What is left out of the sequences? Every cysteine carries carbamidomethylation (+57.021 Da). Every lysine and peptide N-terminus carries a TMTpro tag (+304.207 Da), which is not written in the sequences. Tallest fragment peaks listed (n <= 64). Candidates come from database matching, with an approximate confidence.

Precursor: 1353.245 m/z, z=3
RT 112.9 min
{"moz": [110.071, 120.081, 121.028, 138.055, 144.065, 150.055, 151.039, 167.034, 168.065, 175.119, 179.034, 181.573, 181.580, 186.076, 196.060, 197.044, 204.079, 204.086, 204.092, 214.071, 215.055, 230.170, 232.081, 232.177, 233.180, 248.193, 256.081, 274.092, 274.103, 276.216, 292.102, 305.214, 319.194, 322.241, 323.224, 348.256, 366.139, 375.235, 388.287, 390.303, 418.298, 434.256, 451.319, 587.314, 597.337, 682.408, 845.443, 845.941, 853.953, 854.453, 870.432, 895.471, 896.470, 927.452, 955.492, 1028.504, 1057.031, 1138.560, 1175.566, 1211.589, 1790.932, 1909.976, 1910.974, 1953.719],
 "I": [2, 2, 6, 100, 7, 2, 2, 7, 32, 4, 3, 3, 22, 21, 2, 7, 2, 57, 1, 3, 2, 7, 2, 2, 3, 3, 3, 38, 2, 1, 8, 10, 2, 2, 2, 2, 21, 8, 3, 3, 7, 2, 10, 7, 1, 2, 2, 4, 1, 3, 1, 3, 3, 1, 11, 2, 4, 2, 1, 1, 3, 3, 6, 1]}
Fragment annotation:
175.119,y1+ +R
375.235,y3+ +SL
587.314,y5+ +PD
870.432,y8+ +PGE
927.452,y9+ +G
1028.504,y10+ +T
1175.566,y11+ +F
418.298,b1+ +L
390.303,a1+
138.055,oxonium HexNAc fragment
144.065,oxonium HexNAc fragment
168.065,oxonium HexNAc-2H2O
186.076,oxonium HexNAc-H2O
204.086,oxonium HexNAc
366.139,oxonium HexHexNAc
853.953,Y0++
955.492,Y1++
1057.031,Y2++
1909.976,Y1+
120.081,imm F
305.214,intact tag
854.453,Y0++ isotope
1910.974,Y1+ isotope
First choice: LNFTGPGEPDSLR carrying about 2351 Da of N-glycan of unsettled composition 0.90
Observed mass: 4056.713 Da

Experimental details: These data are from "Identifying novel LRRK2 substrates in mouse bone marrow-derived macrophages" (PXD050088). The sample was obtained from Mus musculus. Sample details: material: bone marrow-derived macrophages. Protease: trypsin. Instrument used: Orbitrap Eclipse. Fragmentation used: HCD.